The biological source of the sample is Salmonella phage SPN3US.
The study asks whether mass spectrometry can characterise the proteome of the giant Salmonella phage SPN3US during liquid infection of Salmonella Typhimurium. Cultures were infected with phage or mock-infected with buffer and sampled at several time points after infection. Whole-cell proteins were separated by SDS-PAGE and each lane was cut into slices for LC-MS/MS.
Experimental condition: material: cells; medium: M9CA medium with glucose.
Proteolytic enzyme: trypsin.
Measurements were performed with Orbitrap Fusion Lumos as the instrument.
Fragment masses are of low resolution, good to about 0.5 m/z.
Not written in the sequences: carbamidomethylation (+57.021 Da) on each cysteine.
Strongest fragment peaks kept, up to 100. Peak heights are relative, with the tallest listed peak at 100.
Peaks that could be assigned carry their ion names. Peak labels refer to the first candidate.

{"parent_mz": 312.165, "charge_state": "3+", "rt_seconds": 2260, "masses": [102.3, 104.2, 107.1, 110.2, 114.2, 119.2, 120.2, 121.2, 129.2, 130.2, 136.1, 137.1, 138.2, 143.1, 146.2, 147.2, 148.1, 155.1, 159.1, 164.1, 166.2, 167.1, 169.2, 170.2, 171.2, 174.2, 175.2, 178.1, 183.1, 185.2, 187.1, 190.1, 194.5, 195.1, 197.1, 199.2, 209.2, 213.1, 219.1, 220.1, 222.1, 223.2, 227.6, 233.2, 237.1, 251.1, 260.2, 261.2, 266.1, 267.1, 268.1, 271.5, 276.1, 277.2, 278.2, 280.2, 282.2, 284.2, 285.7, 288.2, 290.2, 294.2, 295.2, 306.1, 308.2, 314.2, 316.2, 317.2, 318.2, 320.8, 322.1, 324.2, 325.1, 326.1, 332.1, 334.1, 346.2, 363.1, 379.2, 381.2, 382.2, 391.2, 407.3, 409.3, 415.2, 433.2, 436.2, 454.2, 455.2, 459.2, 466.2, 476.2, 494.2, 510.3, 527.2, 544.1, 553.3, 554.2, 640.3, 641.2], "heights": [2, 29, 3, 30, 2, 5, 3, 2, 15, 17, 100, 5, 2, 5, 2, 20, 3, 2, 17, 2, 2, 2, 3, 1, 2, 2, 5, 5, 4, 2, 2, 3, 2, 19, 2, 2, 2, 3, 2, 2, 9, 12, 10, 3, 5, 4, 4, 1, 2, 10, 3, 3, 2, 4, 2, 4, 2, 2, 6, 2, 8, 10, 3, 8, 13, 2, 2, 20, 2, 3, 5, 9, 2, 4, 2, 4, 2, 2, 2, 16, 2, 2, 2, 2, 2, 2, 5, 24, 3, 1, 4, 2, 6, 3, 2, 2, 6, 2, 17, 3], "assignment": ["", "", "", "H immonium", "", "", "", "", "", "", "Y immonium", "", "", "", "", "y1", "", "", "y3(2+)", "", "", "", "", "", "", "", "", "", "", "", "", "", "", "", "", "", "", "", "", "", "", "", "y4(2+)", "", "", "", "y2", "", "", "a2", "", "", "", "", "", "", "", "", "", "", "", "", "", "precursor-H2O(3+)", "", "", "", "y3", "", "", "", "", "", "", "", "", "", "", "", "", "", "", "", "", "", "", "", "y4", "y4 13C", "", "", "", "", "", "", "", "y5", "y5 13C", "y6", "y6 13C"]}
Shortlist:
- MYSVHGIK - almost certain, 98%
Chemical formula: C42H67N11O11S; Monoisotopic mass: 933.4742 Da; Matched intensity: 43%; Backbone bonds with an ion: 6 of 7; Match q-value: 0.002; Observed mass: 933.473 Da; Residues the ladder does not order: M1-Y2